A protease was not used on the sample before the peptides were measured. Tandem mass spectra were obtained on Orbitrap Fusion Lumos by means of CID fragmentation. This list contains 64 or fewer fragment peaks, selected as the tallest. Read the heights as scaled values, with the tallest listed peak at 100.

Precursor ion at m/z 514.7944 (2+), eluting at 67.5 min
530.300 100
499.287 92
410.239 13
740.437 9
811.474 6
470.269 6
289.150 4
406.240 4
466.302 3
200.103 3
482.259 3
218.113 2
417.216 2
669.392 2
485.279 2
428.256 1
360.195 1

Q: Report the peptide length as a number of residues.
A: Length: 10 residues.

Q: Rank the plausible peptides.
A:
* VLM[+15.9949]GLPLAQA, probability 0.99

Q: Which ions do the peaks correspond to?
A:
200.103: y2-H2O
218.113: y2
289.150: y3
360.195: b3
410.239: int PLAQ
417.216: b4
466.302: b5-CH4SO
482.259: y5-NH3
499.287: y5
530.300: b5
669.392: y7
740.437: b7
811.474: b8

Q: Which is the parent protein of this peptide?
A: Ly-6/neurotoxin-like protein 1 (LYNX1, P0DP58), residues 11 to 20.

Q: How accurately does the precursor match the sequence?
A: The error is +0.6 ppm relative to the theoretical m/z of 514.7941.

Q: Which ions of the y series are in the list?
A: y2, y3, y5 and y7.